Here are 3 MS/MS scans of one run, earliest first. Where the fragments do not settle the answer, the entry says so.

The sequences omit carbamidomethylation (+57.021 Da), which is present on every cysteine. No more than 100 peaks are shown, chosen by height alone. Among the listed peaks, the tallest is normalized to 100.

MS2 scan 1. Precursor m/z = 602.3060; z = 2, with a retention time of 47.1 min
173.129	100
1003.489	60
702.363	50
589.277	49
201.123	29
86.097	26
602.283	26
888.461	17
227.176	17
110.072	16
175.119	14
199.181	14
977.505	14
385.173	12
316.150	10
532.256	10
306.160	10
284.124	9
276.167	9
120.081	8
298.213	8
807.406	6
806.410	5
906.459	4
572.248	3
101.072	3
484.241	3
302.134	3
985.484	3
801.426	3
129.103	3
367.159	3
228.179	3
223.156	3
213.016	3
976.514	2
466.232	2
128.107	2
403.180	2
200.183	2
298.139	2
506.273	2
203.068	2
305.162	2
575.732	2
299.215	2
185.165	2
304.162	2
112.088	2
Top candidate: TVDSVLGPEMR
Confidence: firm, 99%
Also possible: none found
Modified residues: none | Chemical formula: C50H86N14O18S
Ion assignments: 86.097 is imm L/I; 112.088 is imm R-NH3; 173.129 is a2; 175.119 is y1; 201.123 is b2; 203.068 is int DS; 284.124 is int GPE; 298.139 is b3-H2O; 302.134 is int VDS; 306.160 is y2; 316.150 is b3; 385.173 is b4-H2O; 403.180 is b4; 484.241 is b5-H2O; 532.256 is y4; 572.248 is y5-NH3; 589.277 is y5; 702.363 is y6; 801.426 is y7; 888.461 is y8; 985.484 is y9-H2O; 1003.489 is y9

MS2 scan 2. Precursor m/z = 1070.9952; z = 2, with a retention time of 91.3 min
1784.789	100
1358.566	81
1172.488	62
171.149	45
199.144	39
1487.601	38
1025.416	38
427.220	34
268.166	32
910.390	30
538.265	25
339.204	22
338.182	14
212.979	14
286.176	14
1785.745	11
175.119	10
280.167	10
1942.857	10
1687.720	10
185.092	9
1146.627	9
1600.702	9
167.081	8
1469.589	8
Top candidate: VVSAPSLEWFDEQDAEYR
Confidence: tentative, 60%
Also possible: VVSAPSLEWFDEQDEAYR [speculative, 25%]
Another sequence also explains some of the peaks.
Ion assignments (best match): 167.081 is int PS-H2O; 171.149 is a2; 175.119 is y1; 185.092 is int PS; 199.144 is b2; 268.166 is b3-H2O; 286.176 is b3; 338.182 is y2; 339.204 is b4-H2O; 427.220 is int PSLE; 538.265 is y4; 910.390 is y7; 1025.416 is y8; 1172.488 is y9; 1358.566 is y10; 1469.589 is y11-H2O; 1487.601 is y11; 1600.702 is y12; 1687.720 is y13; 1784.789 is y14; 1942.857 is y16

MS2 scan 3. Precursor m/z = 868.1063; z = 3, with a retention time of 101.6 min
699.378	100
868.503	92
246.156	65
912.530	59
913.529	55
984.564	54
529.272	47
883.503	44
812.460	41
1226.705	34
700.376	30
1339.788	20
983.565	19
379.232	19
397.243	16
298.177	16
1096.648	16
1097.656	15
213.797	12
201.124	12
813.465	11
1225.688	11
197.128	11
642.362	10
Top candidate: AYSLQEEGLDTVDANLALGLPADAR
Confidence: good, 90%
Also possible: none found
Modified residues: none | Chemical formula: C112H180N30O41
Ion assignments: 201.124 is int SL; 246.156 is y2; 529.272 is y5; 642.362 is y6; 699.378 is y7; 700.376 is y7 isotope; 812.460 is y8; 813.465 is y8 isotope; 883.503 is y9

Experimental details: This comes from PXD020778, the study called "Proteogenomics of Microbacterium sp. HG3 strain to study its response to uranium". This sample is of Microbacterium sp. origin. The study examines the proteome of Microbacterium sp. HG3 exposed to 10 µM uranyl nitrate compared with unexposed control cultures. Samples were taken 30 min, 4 h and 24 h after exposure, and spectra were searched against a protein database derived from the strain's complete genome. The sample: strain: HG3. Proteolytic enzyme: trypsin. The instrument was Q Exactive HF.